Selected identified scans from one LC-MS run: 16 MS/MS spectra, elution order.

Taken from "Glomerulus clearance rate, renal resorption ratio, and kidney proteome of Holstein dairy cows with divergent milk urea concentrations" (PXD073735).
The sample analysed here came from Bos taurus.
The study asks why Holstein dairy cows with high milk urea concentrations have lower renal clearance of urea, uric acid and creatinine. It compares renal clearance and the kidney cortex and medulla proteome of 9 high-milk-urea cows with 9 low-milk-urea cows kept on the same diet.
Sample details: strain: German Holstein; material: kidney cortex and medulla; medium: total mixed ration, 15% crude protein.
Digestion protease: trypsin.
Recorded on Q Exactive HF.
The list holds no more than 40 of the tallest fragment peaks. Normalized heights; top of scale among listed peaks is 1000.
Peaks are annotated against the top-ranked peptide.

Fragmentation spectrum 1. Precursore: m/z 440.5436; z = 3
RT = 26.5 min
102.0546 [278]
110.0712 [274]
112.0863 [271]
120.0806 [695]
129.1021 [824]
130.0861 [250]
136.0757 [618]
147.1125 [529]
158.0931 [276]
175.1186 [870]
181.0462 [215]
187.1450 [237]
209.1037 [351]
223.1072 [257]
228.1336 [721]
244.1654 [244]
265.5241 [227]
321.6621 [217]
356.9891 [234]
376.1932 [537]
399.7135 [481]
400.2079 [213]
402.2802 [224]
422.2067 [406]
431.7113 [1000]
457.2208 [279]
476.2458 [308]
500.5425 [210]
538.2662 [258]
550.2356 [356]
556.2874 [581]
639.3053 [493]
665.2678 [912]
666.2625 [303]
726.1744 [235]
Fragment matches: 175.1186 y1, 376.1932 y3, 550.2356 y4, 665.2678 y5, 209.1037 b2, 457.2208 b4, 556.2874 b5, 158.0931 y1-17, 110.0712 immonium H, 112.0863 immonium R-17, 120.0806 immonium F
Candidates:
1. AHTFVVDC[+71.0371]SNR (99%)
Elemental formula: C55H86N18O18S; Monoisotopic mass: 1318.6088 Da; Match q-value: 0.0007; Taxon: Bos taurus; Residues the ladder does not order: A1-H2, T3-F4, S9-N10

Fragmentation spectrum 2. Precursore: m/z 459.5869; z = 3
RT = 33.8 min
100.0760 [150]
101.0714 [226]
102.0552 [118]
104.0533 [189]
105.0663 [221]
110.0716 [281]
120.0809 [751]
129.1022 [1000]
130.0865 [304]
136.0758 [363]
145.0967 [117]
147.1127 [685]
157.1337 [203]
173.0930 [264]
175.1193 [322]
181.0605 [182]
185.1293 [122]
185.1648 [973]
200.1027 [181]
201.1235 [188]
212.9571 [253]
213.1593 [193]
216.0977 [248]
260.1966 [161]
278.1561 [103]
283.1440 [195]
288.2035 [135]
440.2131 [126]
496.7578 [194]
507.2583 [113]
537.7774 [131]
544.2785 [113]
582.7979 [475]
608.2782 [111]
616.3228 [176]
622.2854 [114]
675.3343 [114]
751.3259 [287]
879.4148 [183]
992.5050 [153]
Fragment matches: 147.1127 y1, 278.1561 y2, 507.2583 y5, 622.2854 y6, 751.3259 y7, 879.4148 y8, 440.2131 y8^2, 992.5050 y9, 496.7578 y9^2, 582.7979 y11^2, 213.1593 b2, 129.1022 y1-18, 130.0865 y1-17, 185.1648 a2, 102.0552 immonium E, 104.0533 immonium M
Candidates:
1. LVTALKEDAASMK (99%)
Elemental formula: C59H105N15O20S; Monoisotopic mass: 1375.7381 Da; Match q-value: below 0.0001; Taxon: Bos taurus; Residues the ladder does not order: L1-V2, T3-A4, A9-S11

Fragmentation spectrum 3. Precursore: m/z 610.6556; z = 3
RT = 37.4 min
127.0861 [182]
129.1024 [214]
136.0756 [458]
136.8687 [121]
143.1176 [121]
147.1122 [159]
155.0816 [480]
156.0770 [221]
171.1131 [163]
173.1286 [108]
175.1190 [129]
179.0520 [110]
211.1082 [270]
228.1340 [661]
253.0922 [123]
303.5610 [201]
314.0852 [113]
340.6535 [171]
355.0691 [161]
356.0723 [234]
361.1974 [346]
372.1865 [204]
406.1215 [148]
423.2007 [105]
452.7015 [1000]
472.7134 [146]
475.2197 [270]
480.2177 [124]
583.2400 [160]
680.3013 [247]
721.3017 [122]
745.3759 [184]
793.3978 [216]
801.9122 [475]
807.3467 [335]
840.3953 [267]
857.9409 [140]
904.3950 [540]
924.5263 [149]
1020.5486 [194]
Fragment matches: 156.0770 y1, 583.2400 y5, 680.3013 y6, 340.6535 y6^2, 745.3759 y14^2, 801.9122 y15^2, 228.1340 b2, 253.0922 y2-17, 793.3978 y15-17^2, 211.1082 b2-17
Candidates:
1. VQLALRPSPTSPPSENH (90%)
Elemental formula: C79H128N24O26; Monoisotopic mass: 1828.9432 Da; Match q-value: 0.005; Residues the ladder does not order: V1-Q2, A4-S11, P13-N16

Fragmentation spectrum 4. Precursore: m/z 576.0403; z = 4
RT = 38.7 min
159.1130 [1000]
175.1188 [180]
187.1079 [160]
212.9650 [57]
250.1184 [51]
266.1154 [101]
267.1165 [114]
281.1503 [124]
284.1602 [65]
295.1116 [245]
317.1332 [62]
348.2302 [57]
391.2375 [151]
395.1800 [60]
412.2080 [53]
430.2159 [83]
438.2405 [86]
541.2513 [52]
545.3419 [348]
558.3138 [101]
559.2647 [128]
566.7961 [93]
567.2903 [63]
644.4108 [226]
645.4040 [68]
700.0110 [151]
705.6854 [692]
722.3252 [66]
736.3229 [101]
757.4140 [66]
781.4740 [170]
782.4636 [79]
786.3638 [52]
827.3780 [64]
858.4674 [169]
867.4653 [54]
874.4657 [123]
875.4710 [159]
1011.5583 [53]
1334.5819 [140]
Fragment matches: 175.1188 y1, 545.3419 y5, 644.4108 y6, 781.4740 y7, 391.2375 y7^2, 1011.5583 y9, 705.6854 y18^3, 187.1079 b2, 786.3638 b7, 159.1130 a2
Candidates:
1. SVGC[+71.0371]DRPINYNTEHVGTVLR (90%)
Elemental formula: C97H157N31O32S; Monoisotopic mass: 2300.1332 Da; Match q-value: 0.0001; Taxon: Bos taurus; Residues the ladder does not order: S1-V2, G3-P7, I8-N11, T12-E13, G16-L19

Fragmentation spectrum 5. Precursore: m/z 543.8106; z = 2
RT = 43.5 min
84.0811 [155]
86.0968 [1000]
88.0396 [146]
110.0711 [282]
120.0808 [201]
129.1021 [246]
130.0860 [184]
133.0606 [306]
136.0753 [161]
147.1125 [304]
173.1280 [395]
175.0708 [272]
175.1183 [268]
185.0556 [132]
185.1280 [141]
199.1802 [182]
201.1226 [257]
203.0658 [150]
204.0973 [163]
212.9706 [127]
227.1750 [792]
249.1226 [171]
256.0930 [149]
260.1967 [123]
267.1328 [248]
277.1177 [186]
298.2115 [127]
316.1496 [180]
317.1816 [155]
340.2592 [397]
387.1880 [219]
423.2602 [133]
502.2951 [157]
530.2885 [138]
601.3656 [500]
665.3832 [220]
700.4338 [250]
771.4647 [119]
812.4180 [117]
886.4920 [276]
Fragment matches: 175.1183 y1, 502.2951 y4, 601.3656 y5, 700.4338 y6, 771.4647 y7, 886.4920 y8, 201.1226 b2, 316.1496 b3, 387.1880 b4, 173.1280 a2, 86.0968 immonium L/I, 88.0396 immonium D
Candidates:
1. VTDAVVLVDR (99%)
Elemental formula: C47H83N13O16; Monoisotopic mass: 1085.6081 Da; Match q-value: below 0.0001; Taxon: Bos taurus; Residues the ladder does not order: V1-T2, L7-D9

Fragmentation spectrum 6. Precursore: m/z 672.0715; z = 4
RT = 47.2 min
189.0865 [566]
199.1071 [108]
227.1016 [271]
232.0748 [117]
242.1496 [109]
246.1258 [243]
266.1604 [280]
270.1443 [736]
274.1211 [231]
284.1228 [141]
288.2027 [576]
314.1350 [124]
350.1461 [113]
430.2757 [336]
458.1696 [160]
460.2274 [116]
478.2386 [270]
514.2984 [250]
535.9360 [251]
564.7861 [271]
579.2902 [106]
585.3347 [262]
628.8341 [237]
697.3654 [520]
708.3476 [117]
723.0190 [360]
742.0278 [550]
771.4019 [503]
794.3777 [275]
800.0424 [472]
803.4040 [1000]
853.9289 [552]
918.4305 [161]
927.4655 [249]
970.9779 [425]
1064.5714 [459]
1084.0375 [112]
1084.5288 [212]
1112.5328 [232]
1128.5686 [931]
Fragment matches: 288.2027 y2, 514.2984 y4, 585.3347 y5, 771.4019 y7, 918.4305 y8, 1128.5686 y10, 564.7861 y10^2, 628.8341 y11^2, 697.3654 y12^2, 803.4040 y14^2, 535.9360 y14^3, 853.9289 y15^2, 927.4655 y16^2, 970.9779 y17^2, 1084.0375 y19^2, 723.0190 y19^3, 1112.5328 y20^2, 742.0278 y20^3, 189.0865 b2, 1064.5714 y10-64, 270.1443 b3-18, 199.1071 internal-TP, 227.1016 internal-PE, 232.0748 internal-C[+71.0371]G, 246.1258 internal-VC[+71.0371]-28, 266.1604 internal-HK, 274.1211 internal-VC[+71.0371], 284.1228 internal-GPE, 314.1350 internal-PES, 350.1461 internal-PDH, 458.1696 internal-C[+71.0371]GPE, 478.2386 internal-PDHK
Candidates:
1. STVC[+71.0371]GPESFTPDHKPLM[+15.9949]GEAPELR (99%)
Elemental formula: C115H181N31O39S2; Monoisotopic mass: 2684.2574 Da; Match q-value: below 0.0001; Taxon: Bos taurus; Residues the ladder does not order: S1-T2, V3-C4, P6-E7, P11-D12, P15-L16, G18-E19, P21-E22, L23-R24

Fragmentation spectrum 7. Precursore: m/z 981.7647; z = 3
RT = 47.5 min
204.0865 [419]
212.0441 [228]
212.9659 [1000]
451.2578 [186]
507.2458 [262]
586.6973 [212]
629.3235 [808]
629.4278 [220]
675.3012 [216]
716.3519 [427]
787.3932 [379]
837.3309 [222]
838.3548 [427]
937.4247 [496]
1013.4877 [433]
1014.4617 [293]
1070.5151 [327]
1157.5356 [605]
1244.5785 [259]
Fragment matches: 629.3235 y6, 716.3519 y7, 787.3932 y8, 1013.4877 y10, 507.2458 y10^2, 1070.5151 y11, 1157.5356 y12, 1244.5785 y13, 675.3012 b6, 838.3548 b7, 937.4247 b8
Candidates:
1. LGEDPYYVENGGGQGYSSGPEASPEAQGK (90%)
Elemental formula: C126H183N33O49; Monoisotopic mass: 2942.2842 Da; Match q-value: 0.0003; Taxon: Bos taurus; Residues the ladder does not order: L1-Y6, E9-Y16, P20-E21, P24-K29

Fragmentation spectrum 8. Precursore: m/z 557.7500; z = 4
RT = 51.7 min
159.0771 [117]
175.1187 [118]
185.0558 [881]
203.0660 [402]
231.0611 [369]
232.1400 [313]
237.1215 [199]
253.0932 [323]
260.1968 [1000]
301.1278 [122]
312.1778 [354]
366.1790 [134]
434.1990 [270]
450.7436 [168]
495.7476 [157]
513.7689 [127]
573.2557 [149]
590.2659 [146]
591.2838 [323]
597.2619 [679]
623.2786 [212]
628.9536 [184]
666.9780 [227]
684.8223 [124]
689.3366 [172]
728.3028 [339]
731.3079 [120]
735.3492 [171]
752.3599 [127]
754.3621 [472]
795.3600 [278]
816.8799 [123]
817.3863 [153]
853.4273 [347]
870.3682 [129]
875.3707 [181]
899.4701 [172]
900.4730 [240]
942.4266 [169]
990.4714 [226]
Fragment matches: 260.1968 y2, 754.3621 y6, 853.4273 y7, 495.7476 y8^2, 684.8223 y11^2, 735.3492 y12^2, 816.8799 y13^2, 628.9536 y15^3, 231.0611 b2, 203.0660 a2, 366.1790 internal-LDH, 817.3863 y13^2 M+1
Candidates:
1. DDLDHYTNTYHVYSEDLK (99%)
Elemental formula: C98H138N24O36; Monoisotopic mass: 2226.9706 Da; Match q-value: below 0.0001; Residues the ladder does not order: D4-H5, N8-Y10, Y13-D16, L17-K18
Probable second peptide in the scan: GHAELDTAFMYSDGR [z=3] - 175.1187 y1, 232.1400 y2, 434.1990 y4, 597.2619 y5, 623.2786 b6, 728.3028 y6, 795.3600 b8, 875.3707 y7, 942.4266 b9

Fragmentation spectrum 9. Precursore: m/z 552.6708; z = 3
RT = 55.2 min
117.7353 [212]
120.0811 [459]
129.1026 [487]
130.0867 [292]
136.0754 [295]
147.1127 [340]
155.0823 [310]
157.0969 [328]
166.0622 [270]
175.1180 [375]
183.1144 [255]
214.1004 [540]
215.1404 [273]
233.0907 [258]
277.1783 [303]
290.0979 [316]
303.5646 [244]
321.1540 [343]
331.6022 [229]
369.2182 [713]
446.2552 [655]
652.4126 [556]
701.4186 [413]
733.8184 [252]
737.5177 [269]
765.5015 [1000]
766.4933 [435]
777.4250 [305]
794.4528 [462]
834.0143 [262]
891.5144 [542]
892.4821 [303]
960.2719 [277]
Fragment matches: 175.1180 y1, 277.1783 y5^2, 369.2182 y7^2, 794.4528 y8, 891.5144 y9, 446.2552 y9^2, 652.4126 b6, 765.5015 b7, 777.4250 y8-17, 120.0811 b2-17^2, 155.0823 internal-PG
Candidates:
1. VRPVLSLPGPSPALPR (90%)
Elemental formula: C76H130N22O19; Monoisotopic mass: 1654.9883 Da; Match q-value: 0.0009; Taxon: Bos taurus; Residues the ladder does not order: V1-S6, P10-S11, P12-P15

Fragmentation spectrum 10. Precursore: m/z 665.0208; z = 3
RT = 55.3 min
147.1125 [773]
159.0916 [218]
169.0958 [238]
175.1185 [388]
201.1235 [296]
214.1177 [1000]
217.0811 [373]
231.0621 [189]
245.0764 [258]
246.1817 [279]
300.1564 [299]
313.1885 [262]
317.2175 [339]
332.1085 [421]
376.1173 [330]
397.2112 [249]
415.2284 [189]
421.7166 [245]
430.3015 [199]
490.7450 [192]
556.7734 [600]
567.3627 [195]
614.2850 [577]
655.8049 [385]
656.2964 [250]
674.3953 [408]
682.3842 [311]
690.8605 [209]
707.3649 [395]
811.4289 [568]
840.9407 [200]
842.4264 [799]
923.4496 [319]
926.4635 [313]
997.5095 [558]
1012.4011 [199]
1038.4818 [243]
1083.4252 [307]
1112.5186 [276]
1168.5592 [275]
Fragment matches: 175.1185 y1, 707.3649 y7, 923.4496 y9, 1038.4818 y10, 674.3953 b7
Candidates:
1. VHGPGILPALDSESASSSIR (85%)
2. VNVAEVLVNQGAHVDAQTK isolated at M+1 (5%)
Elemental formula: C85H141N25O30; Monoisotopic mass: 1992.0276 Da; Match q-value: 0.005; Taxon: Bos taurus; Residues the ladder does not order: V1-L7, P8-L10, S12-E13, S14-I19

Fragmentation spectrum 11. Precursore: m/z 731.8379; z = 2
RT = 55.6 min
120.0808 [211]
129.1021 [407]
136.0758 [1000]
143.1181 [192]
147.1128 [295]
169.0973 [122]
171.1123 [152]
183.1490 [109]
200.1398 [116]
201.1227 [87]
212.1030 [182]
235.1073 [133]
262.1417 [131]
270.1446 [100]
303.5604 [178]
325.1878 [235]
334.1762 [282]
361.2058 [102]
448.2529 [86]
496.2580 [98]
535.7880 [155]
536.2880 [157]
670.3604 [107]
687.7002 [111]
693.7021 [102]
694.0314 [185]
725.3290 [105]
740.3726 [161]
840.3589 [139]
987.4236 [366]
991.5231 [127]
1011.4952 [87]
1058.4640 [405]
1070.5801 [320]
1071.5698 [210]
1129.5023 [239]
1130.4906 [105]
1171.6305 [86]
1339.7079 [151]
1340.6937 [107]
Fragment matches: 147.1128 y1, 725.3290 y6, 840.3589 y7, 987.4236 y8, 1058.4640 y9, 1129.5023 y10, 171.1123 b2, 334.1762 b3, 129.1021 y1-18, 143.1181 a2, 235.1073 internal-YA, 120.0808 immonium F, 136.0758 immonium Y
Candidates:
1. GLYAAFDC[+71.0371]TATMK (99%)
Elemental formula: C64H99N15O20S2; Monoisotopic mass: 1461.6632 Da; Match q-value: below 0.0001; Taxon: Bos taurus; Residues the ladder does not order: G1-L2, C8-M12

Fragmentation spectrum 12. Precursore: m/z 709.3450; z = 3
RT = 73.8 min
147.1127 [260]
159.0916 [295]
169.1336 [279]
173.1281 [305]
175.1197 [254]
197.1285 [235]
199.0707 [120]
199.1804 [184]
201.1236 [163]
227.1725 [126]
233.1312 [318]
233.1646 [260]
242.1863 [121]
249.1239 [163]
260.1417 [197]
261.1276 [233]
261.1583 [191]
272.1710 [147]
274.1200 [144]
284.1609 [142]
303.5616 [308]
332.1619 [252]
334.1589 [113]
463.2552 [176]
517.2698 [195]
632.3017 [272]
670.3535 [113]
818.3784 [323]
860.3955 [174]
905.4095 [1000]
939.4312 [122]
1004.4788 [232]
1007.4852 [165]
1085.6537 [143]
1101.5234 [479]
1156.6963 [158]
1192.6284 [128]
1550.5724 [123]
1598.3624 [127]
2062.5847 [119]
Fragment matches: 175.1197 y1, 517.2698 y4, 632.3017 y5, 818.3784 y6, 905.4095 y7, 1004.4788 y8, 1101.5234 y9, 261.1583 b2, 1007.4852 b9-18, 233.1646 a2, 169.1336 internal-PV-28, 197.1285 internal-PV, 249.1239 internal-FT, 274.1200 internal-SW, 284.1609 internal-PVS, 159.0916 immonium W
Candidates:
1. IFTLGNSEYPVSWDNEVR (90%)
Elemental formula: C96H140N24O31; Monoisotopic mass: 2125.0116 Da; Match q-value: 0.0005; Taxon: Bos taurus; Residues the ladder does not order: I1-F2, T3-Y9, N15-V17

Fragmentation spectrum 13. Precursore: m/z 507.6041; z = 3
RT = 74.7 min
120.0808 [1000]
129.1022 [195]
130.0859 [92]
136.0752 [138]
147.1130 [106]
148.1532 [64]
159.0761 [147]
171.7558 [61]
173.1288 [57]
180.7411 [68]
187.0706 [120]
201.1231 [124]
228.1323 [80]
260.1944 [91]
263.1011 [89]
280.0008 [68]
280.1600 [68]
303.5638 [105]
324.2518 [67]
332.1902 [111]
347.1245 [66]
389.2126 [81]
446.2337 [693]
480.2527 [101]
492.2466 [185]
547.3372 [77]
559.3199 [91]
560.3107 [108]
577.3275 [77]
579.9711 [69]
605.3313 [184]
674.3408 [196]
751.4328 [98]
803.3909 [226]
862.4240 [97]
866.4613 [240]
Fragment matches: 147.1130 y1, 332.1902 y3, 389.2126 y4, 446.2337 y5, 559.3199 y6, 280.1600 y6^2, 674.3408 y7, 803.3909 y8, 492.2466 b4, 605.3313 b5, 129.1022 y1-18, 130.0859 y1-17, 228.1323 internal-IGG, 136.0752 immonium Y
Candidates:
1. YTLNILEDIGGGQK (99%)
Elemental formula: C67H109N17O23; Monoisotopic mass: 1519.7882 Da; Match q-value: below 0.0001; Taxon: Bos taurus; Residues the ladder does not order: Y1-N4, G12-Q13

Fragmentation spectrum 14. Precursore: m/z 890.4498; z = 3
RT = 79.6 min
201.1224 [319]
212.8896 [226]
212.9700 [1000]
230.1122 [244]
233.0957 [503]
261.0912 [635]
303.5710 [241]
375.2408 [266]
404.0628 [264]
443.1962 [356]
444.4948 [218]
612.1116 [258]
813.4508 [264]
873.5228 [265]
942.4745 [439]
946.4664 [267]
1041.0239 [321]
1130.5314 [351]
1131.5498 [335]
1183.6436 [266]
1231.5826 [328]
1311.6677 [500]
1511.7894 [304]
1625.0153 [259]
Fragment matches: 375.2408 y3, 942.4745 y8, 1183.6436 y10, 1311.6677 y11, 1511.7894 y13, 1041.0239 y18^2, 261.0912 b2, 443.1962 b4-18, 233.0957 a2, 201.1224 internal-VT, 230.1122 internal-TQ
Candidates:
1. EMVTQAQQEITVQQLMAHLDSIR (90%)
Elemental formula: C112H189N33O38S2; Monoisotopic mass: 2668.3313 Da; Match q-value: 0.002; Taxon: Bos taurus; Residues the ladder does not order: E1-M2, V3-Q5, A6-I10, T11-V12, Q14-L15, M16-D20, S21-R23

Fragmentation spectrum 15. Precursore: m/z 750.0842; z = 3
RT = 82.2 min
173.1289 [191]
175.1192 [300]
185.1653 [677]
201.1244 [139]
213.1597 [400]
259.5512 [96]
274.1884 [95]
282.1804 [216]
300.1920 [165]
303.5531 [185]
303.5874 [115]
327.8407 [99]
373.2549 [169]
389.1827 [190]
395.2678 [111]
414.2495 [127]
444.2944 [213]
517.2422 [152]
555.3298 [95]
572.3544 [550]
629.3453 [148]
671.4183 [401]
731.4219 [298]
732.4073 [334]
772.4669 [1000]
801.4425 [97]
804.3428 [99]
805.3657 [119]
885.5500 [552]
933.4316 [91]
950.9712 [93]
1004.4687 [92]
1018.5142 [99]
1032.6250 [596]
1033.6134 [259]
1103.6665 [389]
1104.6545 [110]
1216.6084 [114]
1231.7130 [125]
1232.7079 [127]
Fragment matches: 175.1192 y1, 274.1884 y2, 373.2549 y3, 444.2944 y4, 572.3544 y5, 671.4183 y6, 772.4669 y7, 885.5500 y8, 1032.6250 y9, 1103.6665 y10, 1231.7130 y11, 213.1597 b2, 300.1920 b3, 629.3453 b6, 1216.6084 b11, 555.3298 y5-17, 801.4425 y14-18^2, 282.1804 b3-18, 395.2678 b4-18, 185.1653 a2, 173.1289 internal-SI-28, 201.1244 internal-SI, 389.1827 internal-PYQ, 517.2422 internal-PYQQ, 1232.7079 y11 M+1
Candidates:
1. LVSITDPYQQAFLTVQAVVR (99%)
Elemental formula: C103H166N26O30; Monoisotopic mass: 2247.2263 Da; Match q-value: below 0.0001; Residues the ladder does not order: L1-V2, I4-D6, P7-Q9

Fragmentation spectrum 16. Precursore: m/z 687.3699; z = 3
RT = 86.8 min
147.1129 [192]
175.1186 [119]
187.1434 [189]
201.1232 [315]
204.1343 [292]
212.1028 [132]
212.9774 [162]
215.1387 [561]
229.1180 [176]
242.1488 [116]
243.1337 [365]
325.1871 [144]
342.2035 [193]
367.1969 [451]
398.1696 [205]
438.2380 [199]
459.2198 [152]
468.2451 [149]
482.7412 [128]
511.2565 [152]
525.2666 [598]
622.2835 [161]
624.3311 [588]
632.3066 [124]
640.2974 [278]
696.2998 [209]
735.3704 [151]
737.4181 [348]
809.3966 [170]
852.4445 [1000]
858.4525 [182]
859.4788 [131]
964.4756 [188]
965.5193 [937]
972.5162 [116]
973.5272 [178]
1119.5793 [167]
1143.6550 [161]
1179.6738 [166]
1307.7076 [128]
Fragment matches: 147.1129 y1, 204.1343 y2, 367.1969 y3, 438.2380 y4, 525.2666 y5, 624.3311 y6, 737.4181 y7, 852.4445 y8, 1307.7076 y12, 243.1337 b2, 640.2974 b5, 459.2198 b4-18, 622.2835 b5-18, 735.3704 b6-18, 964.4756 b8-18, 215.1387 a2, 201.1232 internal-LD-28, 229.1180 internal-LD, 242.1488 internal-IQ, 342.2035 internal-LLD, 398.1696 internal-SFY, 511.2565 internal-SFYI
Candidates:
1. LESFYIQTLLDIVSAYGK (99%)
Elemental formula: C97H150N20O29; Monoisotopic mass: 2059.0878 Da; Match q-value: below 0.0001; Taxon: Bos taurus; Residues the ladder does not order: L1-E2, S3-Y5, Q7-L10